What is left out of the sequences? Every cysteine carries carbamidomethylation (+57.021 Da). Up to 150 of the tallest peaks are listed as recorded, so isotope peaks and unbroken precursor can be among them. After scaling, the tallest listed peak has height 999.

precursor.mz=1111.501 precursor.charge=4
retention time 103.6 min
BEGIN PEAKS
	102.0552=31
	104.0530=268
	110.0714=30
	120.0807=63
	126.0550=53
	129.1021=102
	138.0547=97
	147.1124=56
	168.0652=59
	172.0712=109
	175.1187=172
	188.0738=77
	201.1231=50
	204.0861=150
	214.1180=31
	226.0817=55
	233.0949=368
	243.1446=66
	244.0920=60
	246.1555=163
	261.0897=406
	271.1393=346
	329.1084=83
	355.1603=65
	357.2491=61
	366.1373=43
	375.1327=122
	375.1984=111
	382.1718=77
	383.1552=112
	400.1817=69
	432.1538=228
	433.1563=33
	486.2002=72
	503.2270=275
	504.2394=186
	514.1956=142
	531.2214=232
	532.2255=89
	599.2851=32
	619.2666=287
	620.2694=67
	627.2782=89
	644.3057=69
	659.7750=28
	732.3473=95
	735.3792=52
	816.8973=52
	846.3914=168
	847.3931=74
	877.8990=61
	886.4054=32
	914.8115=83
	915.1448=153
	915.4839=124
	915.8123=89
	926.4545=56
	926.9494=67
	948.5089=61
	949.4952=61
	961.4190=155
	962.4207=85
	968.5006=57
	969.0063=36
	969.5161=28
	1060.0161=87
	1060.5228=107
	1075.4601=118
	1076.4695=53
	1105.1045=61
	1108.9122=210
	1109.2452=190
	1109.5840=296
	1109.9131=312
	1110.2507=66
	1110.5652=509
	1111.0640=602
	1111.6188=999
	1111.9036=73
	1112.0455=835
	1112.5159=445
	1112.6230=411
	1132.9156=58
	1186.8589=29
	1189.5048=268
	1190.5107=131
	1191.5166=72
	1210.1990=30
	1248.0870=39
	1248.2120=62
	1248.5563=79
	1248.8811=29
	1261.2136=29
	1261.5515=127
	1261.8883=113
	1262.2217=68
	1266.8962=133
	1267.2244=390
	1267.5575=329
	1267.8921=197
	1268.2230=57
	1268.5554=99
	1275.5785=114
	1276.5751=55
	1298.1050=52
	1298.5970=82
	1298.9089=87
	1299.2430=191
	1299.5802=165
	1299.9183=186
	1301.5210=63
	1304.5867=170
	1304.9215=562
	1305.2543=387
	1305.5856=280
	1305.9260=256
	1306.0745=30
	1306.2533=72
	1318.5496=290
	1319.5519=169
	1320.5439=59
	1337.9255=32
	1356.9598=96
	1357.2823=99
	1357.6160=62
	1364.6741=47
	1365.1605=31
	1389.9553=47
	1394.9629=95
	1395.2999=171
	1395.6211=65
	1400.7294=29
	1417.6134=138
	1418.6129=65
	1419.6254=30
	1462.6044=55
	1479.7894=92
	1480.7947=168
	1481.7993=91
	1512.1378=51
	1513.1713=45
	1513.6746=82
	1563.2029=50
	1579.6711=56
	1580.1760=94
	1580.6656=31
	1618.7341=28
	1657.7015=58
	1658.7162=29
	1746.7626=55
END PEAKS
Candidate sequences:
1. MENGVLGNALEGVHVEEEEGEKTEDESLVENNDNIDEEAR via the M+1 peak 90%
Modified residues: none
Elemental formula: C180H285N51O78S
Intensity explained: 45%
Bonds covered: 20 of 39
Source protein: Nuclear autoantigenic sperm protein (NASP, P49321)
Protein positions: 101-140
Taxon: Homo sapiens
Precursor neutral mass: 4441.975 Da (M+1 peak)
Order not shown by the fragments: M1-E2, G7-A9, L10-V13, H14-D25, E26-L28
Marked peaks: 175.1187 is y1 | 246.1555 is y2 | 375.1984 is y3 | 504.2394 is y4 | 619.2666 is y5 | 732.3473 is y6 | 846.3914 is y7 | 961.4190 is y8 | 1075.4601 is y9 | 1189.5048 is y10 | 1318.5496 is y11 | 659.7750 is y11++ | 1417.6134 is y12 | 1746.7626 is y15 | 1579.6711 is y27++ | 1266.8962 is y34+++ | 1304.5867 is y35+++ | 261.0897 is b2 | 375.1327 is b3 | 432.1538 is b4 | 531.2214 is b5 | 644.3057 is b6 | 886.4054 is b9 | 1513.1713 is b28++ | 1301.5210 is y11-NH3 | 514.1956 is b5-NH3 | 627.2782 is b6-NH3 | 233.0949 is a2 | 503.2270 is a5 | 172.0712 is internal NG | 201.1231 is internal SL | 226.0817 is internal EN-H2O | 244.0920 is internal EN | 271.1393 is internal NGV | 400.1817 is internal ENGV | 102.0552 is imm. E | 104.0530 is imm. M | 110.0714 is imm. H | 433.1563 is b4 iso1 | 532.2255 is b5 iso1 | 620.2694 is y5 iso1 | 847.3931 is y7 iso1 | 962.4207 is y8 iso1 | 1076.4695 is y9 iso1 | 1190.5107 is y10 iso1 | 1191.5166 is y10 iso2 | 1267.2244 is y34+++ iso1 | 1267.5575 is y34+++ iso2 | 1267.8921 is y34+++ iso3 | 1304.9215 is y35+++ iso1 | 1305.2543 is y35+++ iso2 | 1305.5856 is y35+++ iso3 | 1319.5519 is y11 iso1 | 1320.5439 is y11 iso2 | 1418.6129 is y12 iso1 | 1419.6254 is y12 iso2 | 1513.6746 is b28++ iso1 | 1580.1760 is y27++ iso1 | 1580.6656 is y27++ iso2

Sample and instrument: Organism of origin: Homo sapiens. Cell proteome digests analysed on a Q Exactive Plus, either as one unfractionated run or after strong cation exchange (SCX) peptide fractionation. Digestion: trypsin. Which fragmentation method? HCD.